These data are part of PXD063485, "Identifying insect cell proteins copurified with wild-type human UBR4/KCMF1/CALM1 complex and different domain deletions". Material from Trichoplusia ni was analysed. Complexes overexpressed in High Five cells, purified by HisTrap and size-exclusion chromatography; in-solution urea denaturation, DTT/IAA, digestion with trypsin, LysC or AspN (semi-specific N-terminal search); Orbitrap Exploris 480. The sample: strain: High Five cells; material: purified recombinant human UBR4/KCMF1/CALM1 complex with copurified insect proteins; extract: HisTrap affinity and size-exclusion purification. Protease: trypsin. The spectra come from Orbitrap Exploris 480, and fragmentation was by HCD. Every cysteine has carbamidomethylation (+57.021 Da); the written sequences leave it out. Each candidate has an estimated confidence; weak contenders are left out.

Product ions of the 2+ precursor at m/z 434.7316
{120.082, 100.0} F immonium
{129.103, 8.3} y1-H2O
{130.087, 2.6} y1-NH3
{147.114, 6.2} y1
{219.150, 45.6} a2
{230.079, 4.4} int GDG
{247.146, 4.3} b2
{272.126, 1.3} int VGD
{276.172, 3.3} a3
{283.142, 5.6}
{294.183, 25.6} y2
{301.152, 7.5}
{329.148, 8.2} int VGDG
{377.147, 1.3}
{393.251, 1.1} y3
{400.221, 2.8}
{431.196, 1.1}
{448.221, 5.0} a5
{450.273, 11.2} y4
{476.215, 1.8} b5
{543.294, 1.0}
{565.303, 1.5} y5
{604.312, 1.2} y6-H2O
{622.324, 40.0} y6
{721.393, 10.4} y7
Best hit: FVGDGVFK
Certainty: 0.99
Runners-up: -
Elemental formula: C42H61N9O11 | Theoretical neutral mass: 867.4491 Da | Precursor error: -0.5 ppm | Intensity explained: 94% | Bonds covered: 7 of 7 | Order taken from the database: none